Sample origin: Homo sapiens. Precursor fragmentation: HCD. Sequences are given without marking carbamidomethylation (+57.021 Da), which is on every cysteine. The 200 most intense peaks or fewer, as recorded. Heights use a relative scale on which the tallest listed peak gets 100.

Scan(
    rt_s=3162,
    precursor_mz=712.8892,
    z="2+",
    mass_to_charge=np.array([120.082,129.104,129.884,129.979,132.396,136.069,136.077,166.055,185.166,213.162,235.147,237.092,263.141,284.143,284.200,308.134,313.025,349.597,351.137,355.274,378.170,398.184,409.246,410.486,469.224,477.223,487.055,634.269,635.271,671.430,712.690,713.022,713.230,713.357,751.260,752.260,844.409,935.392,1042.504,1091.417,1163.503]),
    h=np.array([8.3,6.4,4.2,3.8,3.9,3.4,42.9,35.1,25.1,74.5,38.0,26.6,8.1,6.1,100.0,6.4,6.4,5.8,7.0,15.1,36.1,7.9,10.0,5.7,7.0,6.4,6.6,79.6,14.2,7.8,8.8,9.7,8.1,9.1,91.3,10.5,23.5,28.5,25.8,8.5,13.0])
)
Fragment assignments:
y1 +M[Oxidation]: 166.06
y2 +A: 237.09
y3 +N: 351.14
y5 +PW: 634.27
y7 +PL: 844.41
y9 +PT: 1042.50
b2 +IV: 213.16
b3 +A: 284.20
a2: 185.17
internal PW: 284.14
internal PWN: 398.18
internal PTPL: 409.25
internal PWNA: 469.22
y5 iso1: 635.27
Best hit: IVAVPTPLPWNAM[Oxidation] 0.99
Calculated mass: 1423.7534 Da
Precursor mass error: +7.4 ppm
Matched intensity: 52%
Bonds covered: 8 of 12
Source protein: Leucine-rich repeat-containing protein 15 (LRRC15, Q8TF66)
Residues: 44-56
Neutral mass: 1423.764 Da
Residues the ladder does not order: I1-V2, P5-T6, P7-L8, P9-W10